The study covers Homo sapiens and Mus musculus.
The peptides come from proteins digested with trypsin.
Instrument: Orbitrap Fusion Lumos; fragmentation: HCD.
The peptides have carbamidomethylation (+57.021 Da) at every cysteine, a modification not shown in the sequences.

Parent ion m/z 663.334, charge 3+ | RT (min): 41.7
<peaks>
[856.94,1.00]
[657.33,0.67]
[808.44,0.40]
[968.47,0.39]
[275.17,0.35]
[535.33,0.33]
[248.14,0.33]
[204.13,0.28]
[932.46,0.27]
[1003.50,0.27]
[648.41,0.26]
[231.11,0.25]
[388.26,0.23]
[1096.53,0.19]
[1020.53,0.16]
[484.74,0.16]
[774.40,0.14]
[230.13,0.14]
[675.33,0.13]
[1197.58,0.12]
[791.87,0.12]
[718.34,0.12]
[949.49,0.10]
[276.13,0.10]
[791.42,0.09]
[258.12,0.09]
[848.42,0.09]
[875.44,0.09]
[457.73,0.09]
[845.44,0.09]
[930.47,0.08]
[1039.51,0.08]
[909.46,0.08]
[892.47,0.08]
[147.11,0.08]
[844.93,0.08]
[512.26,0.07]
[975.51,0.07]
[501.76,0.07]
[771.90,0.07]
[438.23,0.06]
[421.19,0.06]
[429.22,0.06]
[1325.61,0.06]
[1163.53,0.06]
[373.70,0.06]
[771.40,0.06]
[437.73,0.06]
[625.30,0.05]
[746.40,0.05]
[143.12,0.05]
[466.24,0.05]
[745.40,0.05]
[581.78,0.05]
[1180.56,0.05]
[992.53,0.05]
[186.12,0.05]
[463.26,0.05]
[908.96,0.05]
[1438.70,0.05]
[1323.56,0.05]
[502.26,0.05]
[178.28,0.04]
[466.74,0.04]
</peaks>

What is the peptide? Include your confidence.
* QFPRYVTGACCLFLAGK [0.99]

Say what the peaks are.
y1 147.11 | y2-H2O 186.12 | y2 204.13 | a2 248.14 | b2-H2O 258.12 | y3 275.17 | b2 276.13 | y4 388.26 | internal CLF 421.19 | b7-H2O(2+) 437.73 | b7-NH3(2+) 438.23 | b8-H2O(2+) 466.24 | b8-NH3(2+) 466.74 | y8(2+) 484.74 | b9-H2O(2+) 501.76 | b9-NH3(2+) 502.26 | b4-NH3 512.26 | y5 535.33 | b10-H2O(2+) 581.78 | y6 648.41 | precursor-H2O(3+) 657.33 | b5-NH3 675.33 | b12-H2O(2+) 718.34 | b6-NH3 774.40 | b6 791.42 | b13-H2O(2+) 791.87 | y7 808.44 | b14-H2O(2+) 848.42 | y15(2+) 856.94 | b7-NH3 875.44 | b7 892.47 | y16(2+) 930.47 | b8-NH3 932.46 | b8 949.49 | y8 968.47 | a9 992.53 | b9-NH3 1003.50 | b9 1020.53 | y9 1039.51 | y10 1096.53 | b10-NH3 1163.53 | b10 1180.56 | y11 1197.58 | b11-NH3 1323.56

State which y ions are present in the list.
y1, y2, y3, y4, y5, y6, y7, y8, y9, y10, y11, y15 and y16.

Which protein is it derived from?
Cyclin-K (CCNK, O75909, Homo sapiens), residues 89 to 105; it is shared, with other genes numbering 1.